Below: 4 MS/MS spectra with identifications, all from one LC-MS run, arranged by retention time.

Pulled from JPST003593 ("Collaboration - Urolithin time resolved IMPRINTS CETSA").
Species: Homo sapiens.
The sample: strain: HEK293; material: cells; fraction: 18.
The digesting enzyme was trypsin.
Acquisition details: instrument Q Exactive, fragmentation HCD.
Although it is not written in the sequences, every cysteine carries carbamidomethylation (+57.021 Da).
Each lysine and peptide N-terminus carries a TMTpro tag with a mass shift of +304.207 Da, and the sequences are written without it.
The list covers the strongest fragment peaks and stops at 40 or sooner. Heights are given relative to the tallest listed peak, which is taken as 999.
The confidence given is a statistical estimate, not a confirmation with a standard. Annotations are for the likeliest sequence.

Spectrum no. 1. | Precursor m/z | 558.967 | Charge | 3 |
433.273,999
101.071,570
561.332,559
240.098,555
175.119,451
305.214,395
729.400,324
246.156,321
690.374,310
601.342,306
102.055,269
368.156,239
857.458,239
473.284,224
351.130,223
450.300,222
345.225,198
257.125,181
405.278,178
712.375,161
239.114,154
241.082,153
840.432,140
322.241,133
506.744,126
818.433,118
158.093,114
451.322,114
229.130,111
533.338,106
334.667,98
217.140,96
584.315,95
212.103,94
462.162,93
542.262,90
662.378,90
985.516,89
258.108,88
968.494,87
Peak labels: immonium Q = 101.071, immonium E = 102.055, y1-NH3 = 158.093, y1 = 175.119, y2-NH3 = 229.130, int QE-H2O = 240.098, y2 = 246.156, int QQ = 257.125, int QE = 258.108, cleaved tag = 305.214, y3 = 345.225, a1 = 405.278, b1 = 433.273, y4 = 473.284, a2 = 533.338, b2 = 561.332, y5-NH3 = 584.315, y5 = 601.342, a3 = 662.378, b3 = 690.374, y6-NH3 = 712.375, y6 = 729.400, b4 = 818.433, y7-NH3 = 840.432, y7 = 857.458, y8-NH3 = 968.494, y8 = 985.516
Call: QQEQQQQQVAR
Est. probability: 99%
Other candidates: none found
PTMs: only the fixed ones; Precursor neutral mass: 1673.879 Da

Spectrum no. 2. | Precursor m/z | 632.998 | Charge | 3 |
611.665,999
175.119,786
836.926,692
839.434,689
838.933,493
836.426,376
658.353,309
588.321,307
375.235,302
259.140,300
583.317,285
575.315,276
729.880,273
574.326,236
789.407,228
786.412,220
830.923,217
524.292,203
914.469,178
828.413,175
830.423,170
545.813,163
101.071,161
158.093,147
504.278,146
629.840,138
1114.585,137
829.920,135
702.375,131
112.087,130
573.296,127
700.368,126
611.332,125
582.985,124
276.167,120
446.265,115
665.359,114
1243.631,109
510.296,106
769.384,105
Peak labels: immonium Q = 101.071, immonium R-NH3 = 112.087, y1-NH3 = 158.093, y1 = 175.119, y2-NH3 = 259.140, y2 = 276.167, y3 = 375.235, y4 = 504.278, b6 2+ = 524.292, y5 = 575.315, b7 2+ = 588.321, precursor-CH4SO 3+ = 611.665, y6-CH4SO = 658.353, b3-NH3 = 702.375, y7-CH4SO = 786.412, b4-NH3 = 789.407, y8-CH4SO = 914.469, y10-CH4SO = 1114.585, y11-CH4SO = 1243.631
Call: ERESLQQM(ox)AEVTR
Est. probability: 99%
Other candidates: none found
PTMs: oxidation on M8; Precursor neutral mass: 1895.972 Da

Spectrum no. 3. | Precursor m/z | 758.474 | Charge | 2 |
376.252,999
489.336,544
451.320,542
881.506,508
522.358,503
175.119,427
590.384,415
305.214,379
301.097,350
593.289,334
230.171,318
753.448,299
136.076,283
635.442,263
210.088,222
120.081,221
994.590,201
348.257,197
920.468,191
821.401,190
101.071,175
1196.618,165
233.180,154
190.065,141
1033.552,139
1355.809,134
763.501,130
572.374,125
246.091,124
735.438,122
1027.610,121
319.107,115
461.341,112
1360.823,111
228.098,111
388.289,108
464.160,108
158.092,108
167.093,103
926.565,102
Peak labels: immonium Q = 101.071, immonium Y = 136.076, cleaved tag = 305.214, a1 = 348.257, b1 = 376.252, y1 = 451.320, a2 = 461.341, b2 = 489.336, y2 = 522.358, b3-H2O = 572.374, b3 = 590.384, y3 = 635.442, b4-H2O = 735.438, b4 = 753.448, y4 = 763.501, b5 = 881.506, y5 = 926.565, b6 = 994.590, y6 = 1027.610
Call: AITYQIAK
Est. probability: 99%
Other candidates: none found
PTMs: only the fixed ones; Precursor neutral mass: 1514.933 Da

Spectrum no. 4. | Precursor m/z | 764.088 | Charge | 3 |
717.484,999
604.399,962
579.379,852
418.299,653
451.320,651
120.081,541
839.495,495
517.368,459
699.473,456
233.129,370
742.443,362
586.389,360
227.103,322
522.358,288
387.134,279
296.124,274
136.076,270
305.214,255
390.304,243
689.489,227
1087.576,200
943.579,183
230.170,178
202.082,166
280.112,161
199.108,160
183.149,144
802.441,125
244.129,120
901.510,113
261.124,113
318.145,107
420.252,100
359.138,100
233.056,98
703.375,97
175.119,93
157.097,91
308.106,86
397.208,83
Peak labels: immonium F = 120.081, immonium Y = 136.076, int PE-CO = 199.108, int NS = 202.082, int PE = 227.103, int PY-CO = 233.129, int PY = 261.124, int CF-CO = 280.112, cleaved tag = 305.214, int CF = 308.106, int PYG = 318.145, int PEC = 387.134, a1 = 390.304, b1 = 418.299, y5 2+ = 420.252, y1 = 451.320, b2 = 517.368, y2 = 522.358, y3 = 579.379, b3-H2O = 586.389, b3 = 604.399, a4 = 689.489, b4-H2O = 699.473, b4 = 717.484, y4 = 742.443, y5 = 839.495, b6 = 943.579
Call: IVSLPECFNSPYGAK
Est. probability: 99%
Other candidates: none found
PTMs: only the fixed ones; Precursor neutral mass: 2289.242 Da